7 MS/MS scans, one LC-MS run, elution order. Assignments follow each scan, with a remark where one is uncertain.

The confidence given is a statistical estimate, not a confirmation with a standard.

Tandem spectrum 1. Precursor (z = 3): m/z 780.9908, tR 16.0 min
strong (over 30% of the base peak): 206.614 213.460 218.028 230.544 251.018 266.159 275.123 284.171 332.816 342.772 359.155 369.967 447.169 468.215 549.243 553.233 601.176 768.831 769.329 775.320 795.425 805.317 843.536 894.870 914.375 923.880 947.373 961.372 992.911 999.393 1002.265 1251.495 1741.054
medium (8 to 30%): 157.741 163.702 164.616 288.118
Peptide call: SAEAHGHDHGHDHEHEHHHK
Certainty: 0.90
Calculated mass: 2339.9666 Da | Bond coverage: 7 of 19 | Precursor neutral mass: 2339.951 Da
Peak identities: 284.171 (y2) | 768.831 (y12²⁺) | 894.870 (y14²⁺) | 288.118 (b3) | 359.155 (b4) | 553.233 (b6) | 805.317 (b8) | 999.393 (b10) | 1251.495 (b12) | 266.159 (y2-H2O) | 468.215 (y7-H2O²⁺) | 914.375 (y15-H2O²⁺) | 775.320 (p-NH3³⁺) | 275.123 (int HH) | 447.169 (int HGHD) | 769.329 (y12²⁺ isotope)

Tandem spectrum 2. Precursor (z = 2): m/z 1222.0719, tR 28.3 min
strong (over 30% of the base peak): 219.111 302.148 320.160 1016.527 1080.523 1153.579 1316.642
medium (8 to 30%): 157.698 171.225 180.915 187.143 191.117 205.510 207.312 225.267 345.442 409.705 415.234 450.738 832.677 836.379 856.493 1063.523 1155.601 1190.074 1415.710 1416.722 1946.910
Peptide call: AFTISDNSQVYHPRPMYAAM(ox)K
Certainty: 0.45
Other contenders: AFTISDNSQVYHPRPM(ox)YAAMK (prob. 0.40)
Precursor neutral mass: 2442.129 Da
Peak identities for the leading candidate: 1080.523 (y9) | 219.111 (b2) | 320.160 (b3) | 836.379 (b8) | 1063.523 (b10) | 1016.527 (y9-CH4SO) | 1946.910 (y17-CH4SO) | 302.148 (b3-H2O) | 415.234 (b4-H2O) | 191.117 (a2) | 1190.074 (p-CH4SO²⁺)

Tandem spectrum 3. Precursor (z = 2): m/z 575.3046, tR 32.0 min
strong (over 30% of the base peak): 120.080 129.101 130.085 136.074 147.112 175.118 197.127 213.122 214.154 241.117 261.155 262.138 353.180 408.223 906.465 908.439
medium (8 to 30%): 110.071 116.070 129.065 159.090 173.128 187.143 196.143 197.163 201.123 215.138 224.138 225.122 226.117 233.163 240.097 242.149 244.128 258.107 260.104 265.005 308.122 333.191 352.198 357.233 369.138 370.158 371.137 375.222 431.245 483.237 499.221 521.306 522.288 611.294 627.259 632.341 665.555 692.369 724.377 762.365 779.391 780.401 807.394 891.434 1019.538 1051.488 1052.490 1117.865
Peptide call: QIQMQIFNK
Certainty: 0.99
Calculated mass: 1148.6012 Da | Bond coverage: 6 of 8 | Precursor neutral mass: 1148.595 Da
Peak identities: 147.112 (y1) | 261.155 (y2) | 408.223 (y3) | 521.306 (y4) | 780.401 (y6) | 242.149 (b2) | 129.101 (y1-H2O) | 130.085 (y1-NH3) | 244.128 (y2-NH3) | 632.341 (y5-NH3) | 891.434 (y7-NH3) | 224.138 (b2-H2O) | 225.122 (b2-NH3) | 352.198 (b3-H2O) | 353.180 (b3-NH3) | 483.237 (b4-H2O) | 611.294 (b5-H2O) | 724.377 (b6-H2O) | 214.154 (a2) | 120.080 (F immonium)

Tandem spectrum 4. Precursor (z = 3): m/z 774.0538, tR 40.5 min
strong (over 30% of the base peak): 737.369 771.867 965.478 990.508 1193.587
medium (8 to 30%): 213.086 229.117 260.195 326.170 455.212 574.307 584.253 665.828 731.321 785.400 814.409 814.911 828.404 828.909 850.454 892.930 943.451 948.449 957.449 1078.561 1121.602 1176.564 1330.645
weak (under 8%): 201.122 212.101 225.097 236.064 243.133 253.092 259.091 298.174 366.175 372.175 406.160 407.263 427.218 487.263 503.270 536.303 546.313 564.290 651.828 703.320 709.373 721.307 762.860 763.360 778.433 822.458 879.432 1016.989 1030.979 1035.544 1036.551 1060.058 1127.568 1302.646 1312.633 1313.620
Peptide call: RGAFAAYLDIDHPDIEEFLK
Certainty: 0.99
Calculated mass: 2319.1535 Da | Bond coverage: 13 of 19 | Precursor neutral mass: 2319.140 Da
Peak identities: 260.195 (y2) | 407.263 (y3) | 536.303 (y4) | 778.433 (y6) | 990.508 (y8) | 1127.568 (y9) | 564.290 (y9²⁺) | 503.270 (b5) | 574.307 (b6) | 737.369 (b7) | 850.454 (b8) | 965.478 (b9) | 1078.561 (b10) | 1193.587 (b11) | 1330.645 (b12) | 665.828 (b12²⁺) | 771.867 (b14²⁺) | 828.404 (b15²⁺) | 892.930 (b16²⁺) | 957.449 (b17²⁺) | 1030.979 (b18²⁺) | 243.133 (b5-H2O²⁺) | 948.449 (b9-NH3) | 1176.564 (b11-NH3) | 1312.633 (b12-H2O) | 1313.620 (b12-NH3) | 762.860 (b14-H2O²⁺) | 763.360 (b14-NH3²⁺) | 546.313 (a6) | 709.373 (a7) | 822.458 (a8) | 1302.646 (a12) | 201.122 (int LD-CO) | 213.086 (int PD) | 225.097 (int DH-CO) | 229.117 (int LD) | 253.092 (int DH) | 259.091 (int EE) | 326.170 (int PDI) | 366.175 (int IDH) | 372.175 (int IEE) | 406.160 (int EEF) | 455.212 (int PDIE) | 584.253 (int PDIEE) | 731.321 (int PDIEEF) | 828.909 (b15²⁺ isotope)

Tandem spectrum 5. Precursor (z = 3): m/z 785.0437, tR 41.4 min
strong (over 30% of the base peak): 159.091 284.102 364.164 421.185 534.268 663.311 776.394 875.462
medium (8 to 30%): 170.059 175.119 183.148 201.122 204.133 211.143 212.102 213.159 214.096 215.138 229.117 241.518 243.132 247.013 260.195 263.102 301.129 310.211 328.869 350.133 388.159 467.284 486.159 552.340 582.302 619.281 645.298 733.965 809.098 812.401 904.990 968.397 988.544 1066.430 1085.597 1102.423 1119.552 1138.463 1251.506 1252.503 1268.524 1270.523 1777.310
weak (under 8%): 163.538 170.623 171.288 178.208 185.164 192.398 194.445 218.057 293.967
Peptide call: WNSDFFKNDNPLVLELGC(cam)GK
Certainty: 0.99
Calculated mass: 2352.1209 Da | Bond coverage: 11 of 19 | Precursor neutral mass: 2352.109 Da
Peak identities: 204.133 (y2) | 364.164 (y3) | 421.185 (y4) | 534.268 (y5) | 663.311 (y6) | 776.394 (y7) | 875.462 (y8) | 988.544 (y9) | 1085.597 (y10) | 301.129 (b2) | 388.159 (b3) | 1268.524 (b10) | 645.298 (y6-H2O) | 284.102 (b2-NH3) | 486.159 (b4-NH3) | 1251.506 (b10-NH3) | 183.148 (int PL-CO) | 185.164 (int LV-CO) | 211.143 (int PL) | 212.102 (int NP) | 213.159 (int LV) | 215.138 (int LE-CO) | 218.057 (int GC(cam)) | 243.132 (int LE) | 263.102 (int DF) | 310.211 (int PLV) | 350.133 (int SDF) | 552.340 (int PLVLE) | 159.091 (W immonium) | 1252.503 (b10-NH3 isotope)

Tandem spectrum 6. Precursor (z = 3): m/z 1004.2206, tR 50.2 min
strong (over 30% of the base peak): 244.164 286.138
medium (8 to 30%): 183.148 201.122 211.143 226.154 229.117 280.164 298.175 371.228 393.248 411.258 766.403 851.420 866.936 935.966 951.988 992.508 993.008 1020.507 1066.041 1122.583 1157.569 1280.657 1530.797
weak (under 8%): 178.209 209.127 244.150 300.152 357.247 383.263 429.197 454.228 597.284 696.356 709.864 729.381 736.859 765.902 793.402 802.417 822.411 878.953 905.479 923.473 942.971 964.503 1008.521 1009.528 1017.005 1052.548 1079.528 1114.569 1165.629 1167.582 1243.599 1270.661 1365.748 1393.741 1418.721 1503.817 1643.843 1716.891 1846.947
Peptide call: VEGIESVHLDYIRFPDIFLPISLLPK
Certainty: 0.90
Calculated mass: 3009.6579 Da | Bond coverage: 11 of 25 | Precursor neutral mass: 3009.640 Da
Peak identities: 244.164 (y2) | 357.247 (y3) | 229.117 (b2) | 286.138 (b3) | 851.420 (b8) | 964.503 (b9) | 1079.528 (b10) | 935.966 (b16²⁺) | 992.508 (b17²⁺) | 1066.041 (b18²⁺) | 1122.583 (b19²⁺) | 226.154 (y2-H2O) | 597.284 (b6-H2O) | 696.356 (b7-H2O) | 201.122 (a2) | 183.148 (int LP-CO) | 211.143 (int LP) | 280.164 (int PIS-H2O) | 298.175 (int PIS) | 300.152 (int EGI) | 411.258 (int LPIS) | 429.197 (int EGIE) | 993.008 (b17²⁺ isotope)

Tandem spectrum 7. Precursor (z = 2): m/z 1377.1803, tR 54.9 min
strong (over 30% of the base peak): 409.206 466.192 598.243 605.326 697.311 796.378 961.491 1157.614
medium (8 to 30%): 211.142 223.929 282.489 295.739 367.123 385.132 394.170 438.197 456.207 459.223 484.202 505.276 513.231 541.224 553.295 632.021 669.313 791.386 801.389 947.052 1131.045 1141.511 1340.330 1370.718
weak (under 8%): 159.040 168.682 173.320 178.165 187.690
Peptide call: (pyro)-QGDTVGGVVSC(cam)VIQNVPVGLGEPVFDK
Certainty: 0.90
Calculated mass: 2752.3742 Da | Bond coverage: 12 of 26 | Precursor neutral mass: 2752.346 Da
Peak identities: 409.206 (y3) | 605.326 (y5) | 791.386 (y7) | 961.491 (y9) | 1157.614 (y11) | 1370.718 (y13) | 385.132 (b4) | 484.202 (b5) | 541.224 (b6) | 598.243 (b7) | 697.311 (b8) | 796.378 (b9) | 367.123 (b4-H2O) | 466.192 (b5-H2O) | 456.207 (a5) | 513.231 (a6) | 669.313 (a8) | 459.223 (int PVFD) | 553.295 (int PVGLGE)

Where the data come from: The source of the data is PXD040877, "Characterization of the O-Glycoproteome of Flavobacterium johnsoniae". Species of origin: Flavobacterium johnsoniae UW101. Experimental condition: strain: UW101; material: soluble fraction; extract: SDS-PAGE gel bands, trypsin digest. Digested with trypsin. Mass spectrometer: Orbitrap Fusion Lumos.